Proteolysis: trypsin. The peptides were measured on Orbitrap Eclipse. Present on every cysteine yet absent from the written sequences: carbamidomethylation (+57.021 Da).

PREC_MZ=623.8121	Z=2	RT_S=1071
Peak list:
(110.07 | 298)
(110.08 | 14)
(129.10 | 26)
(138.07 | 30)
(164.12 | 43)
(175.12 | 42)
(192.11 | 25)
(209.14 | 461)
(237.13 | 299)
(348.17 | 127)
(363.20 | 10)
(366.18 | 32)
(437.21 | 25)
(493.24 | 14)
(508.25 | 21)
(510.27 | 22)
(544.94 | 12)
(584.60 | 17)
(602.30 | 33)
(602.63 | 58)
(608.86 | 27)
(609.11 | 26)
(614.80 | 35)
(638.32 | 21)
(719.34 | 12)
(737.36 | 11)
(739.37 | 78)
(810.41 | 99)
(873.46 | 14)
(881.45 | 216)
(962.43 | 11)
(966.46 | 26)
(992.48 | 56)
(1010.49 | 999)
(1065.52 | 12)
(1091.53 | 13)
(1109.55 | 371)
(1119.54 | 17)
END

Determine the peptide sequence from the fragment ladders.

The precursor ion at m/z 623.8121 carries charge 2+, so its neutral mass is 1245.610 Da.

y series | from C-terminus | start H2O + H+ (19.018):
y1 175.12: +156.10 = R
y3 363.20: +188.08 = perhaps G + M, or S + T (order unknown)
y4 510.27: +147.07 = F
y5 638.32: +128.05 = Q
y6 739.37: +101.05 = T
y7 810.41: +71.04 = A
y8 881.45: +71.04 = A
y9 1010.49: +129.04 = E
y10 1109.55: +99.06 = V
Gap between the last y ion and the whole peptide (MH+): 137.07 = H

b ions, from the N-terminus, starting at a proton (1.007):
b2 237.13: +236.12 = perhaps H + V (order unknown)
b3 366.18: +129.05 = E
b4 437.21: +71.03 = A
b5 508.25: +71.04 = A
b7 737.36: +229.11 = perhaps Q + T (order unknown)

From these steps alone: HVEAATQF{188.08}R.

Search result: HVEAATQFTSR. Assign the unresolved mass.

Gap 188.08 -> TS (188.080)
The peptide's calculated mass is 1245.610 Da.

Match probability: 0.99
Peaks accounted for: 1010.49 (y(9)) | 209.14 (a(2)) | 1109.55 (y(10)) | 237.13 (b(2)) | 110.07 (Imm-H) | 881.45 (y(8)) | 348.17 (b(3)-H2O) | 810.41 (y(7)) | 739.37 (y(6)) | 992.48 (y(9)-H2O) | 175.12 (y(1)) | 614.80 (precursor-H2O++) | 366.18 (b(3)) | 437.21 (b(4)) | 510.27 (y(4)) | 638.32 (y(5)) | 508.25 (b(5)) | 493.24 (b(9)++) | 719.34 (b(7)-H2O) | 737.36 (b(7)) | 363.20 (y(3))